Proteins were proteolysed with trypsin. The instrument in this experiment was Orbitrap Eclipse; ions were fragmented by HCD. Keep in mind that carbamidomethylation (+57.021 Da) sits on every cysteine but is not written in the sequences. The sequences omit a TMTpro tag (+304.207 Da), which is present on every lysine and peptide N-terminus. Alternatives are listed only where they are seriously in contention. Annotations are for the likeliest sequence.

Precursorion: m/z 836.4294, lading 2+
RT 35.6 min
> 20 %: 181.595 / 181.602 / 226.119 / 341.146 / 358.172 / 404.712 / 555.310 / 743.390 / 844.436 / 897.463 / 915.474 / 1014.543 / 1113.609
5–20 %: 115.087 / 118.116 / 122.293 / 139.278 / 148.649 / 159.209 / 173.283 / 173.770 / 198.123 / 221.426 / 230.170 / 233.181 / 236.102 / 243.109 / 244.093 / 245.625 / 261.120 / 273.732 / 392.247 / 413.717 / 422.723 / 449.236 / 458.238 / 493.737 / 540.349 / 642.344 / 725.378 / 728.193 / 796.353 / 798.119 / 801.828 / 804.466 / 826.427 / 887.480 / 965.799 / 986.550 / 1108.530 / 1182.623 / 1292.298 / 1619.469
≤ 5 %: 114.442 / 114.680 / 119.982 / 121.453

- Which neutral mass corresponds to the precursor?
  1670.844 Da, which is the difference m/z − 1.00728 multiplied by 2.

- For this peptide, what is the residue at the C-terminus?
  Asparagine (N)

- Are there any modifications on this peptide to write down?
  No, none.

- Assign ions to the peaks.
  261.120 [y2]; 358.172 [y3]; 392.247 [b1]; 555.310 [b2]; 642.344 [b3]; 743.390 [b4]; 844.436 [b5]; 915.474 [b6]; 1014.543 [b7]; 1113.609 [b8]; 243.109 [y2-H2O]; 244.093 [y2-NH3]; 341.146 [y3-NH3]; 725.378 [b4-H2O]; 826.427 [b5-H2O]; 897.463 [b6-H2O]; 1182.623 [b9-H2O]; 887.480 [a6]; 986.550 [a7]; 198.123 [internal PQ-CO]; 226.119 [internal PQ]

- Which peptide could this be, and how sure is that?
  {"SYSTTAVVSNPQN": "confident"}

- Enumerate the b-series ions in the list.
  b1, b2, b3, b4, b5, b6, b7 and b8.